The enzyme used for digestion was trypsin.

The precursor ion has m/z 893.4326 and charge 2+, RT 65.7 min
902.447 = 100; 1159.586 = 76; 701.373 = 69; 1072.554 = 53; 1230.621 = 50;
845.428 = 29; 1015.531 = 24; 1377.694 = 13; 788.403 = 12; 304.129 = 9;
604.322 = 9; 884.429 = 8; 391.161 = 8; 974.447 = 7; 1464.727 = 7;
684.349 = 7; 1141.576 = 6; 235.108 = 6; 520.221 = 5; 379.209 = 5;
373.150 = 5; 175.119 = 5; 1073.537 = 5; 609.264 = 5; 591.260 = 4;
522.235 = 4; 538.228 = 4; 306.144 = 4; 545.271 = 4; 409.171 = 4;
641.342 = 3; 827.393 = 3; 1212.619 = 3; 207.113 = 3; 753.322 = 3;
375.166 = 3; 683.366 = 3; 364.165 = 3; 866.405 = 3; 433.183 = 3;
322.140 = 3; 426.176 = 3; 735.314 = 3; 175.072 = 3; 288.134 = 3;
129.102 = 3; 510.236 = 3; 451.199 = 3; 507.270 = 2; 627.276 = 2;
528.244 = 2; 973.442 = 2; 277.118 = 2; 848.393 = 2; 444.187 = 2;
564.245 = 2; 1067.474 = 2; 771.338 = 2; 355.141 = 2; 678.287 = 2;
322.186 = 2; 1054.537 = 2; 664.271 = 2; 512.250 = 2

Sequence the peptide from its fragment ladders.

The precursor at m/z 893.4326 with charge 2+ has a neutral mass of 1784.851 Da.

y series, read from the C-terminus, starting from water plus a proton (19.018):
y1 175.119: +156.101 = R
y2 322.186: +147.067 = F
y3 379.209: +57.023 = G
y? 507.270: +128.061 = a gap that fits Q, or A + G (order open)
y? 604.322: +97.052 = P
y? 701.373: +97.051 = P
y? 788.403: +87.030 = S
y? 845.428: +57.025 = G
y? 902.447: +57.019 = G
y? 1015.531: +113.084 = L/I
y? 1072.554: +57.023 = G
y? 1159.586: +87.032 = S
y? 1230.621: +71.035 = A
y? 1377.694: +147.073 = F
y? 1464.727: +87.033 = S
Taking the last y ion from MH+ leaves 321.13 = residues not identified by this step

From a start of one proton (1.007), the b ions read from the N-terminal end:
b2 175.072: +174.065 = maybe S + S
b3 322.140: +147.068 = F
b4 409.171: +87.031 = S
b6 627.276: +218.105 = a gap that fits A + F (order open)
b8 771.338: +144.062 = a gap that fits G + S (order open)

Result: <gap 174.065>FSFASGLGGSPP<gap 128.061>GFR, incomplete where a mass is shown. Leu and Ile weigh the same, so both are written L.

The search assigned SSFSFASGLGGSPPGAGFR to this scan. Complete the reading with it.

174.065: SS, 174.064 by calculation
128.061: GA, 128.059 by calculation
Its calculated mass is 1784.848 Da, and the precursor gives 1784.851.

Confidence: 0.99
Annotation: {"b2": 175.07, "y1": 175.12, "SF-CO internal": 207.11, "SF internal": 235.11, "SFA-H2O internal": 288.13, "b3-H2O": 304.13, "SFA internal": 306.14, "b3": 322.14, "y2": 322.19, "y3": 379.21, "b4-H2O": 391.16, "b4": 409.17, "y5": 507.27, "b5-H2O": 538.23, "y6": 604.32, "b6-H2O": 609.26, "b6": 627.28, "y7-NH3": 684.35, "y7": 701.37, "b8-H2O": 753.32, "b8": 771.34, "y8": 788.40, "y9": 845.43, "b9-H2O": 866.41, "y10": 902.45, "y11": 1015.53, "y12-H2O": 1054.54, "b12-H2O": 1067.47, "y12": 1072.55, "y13-H2O": 1141.58, "y13": 1159.59, "y14-H2O": 1212.62, "y14": 1230.62, "y15": 1377.69, "y16": 1464.73}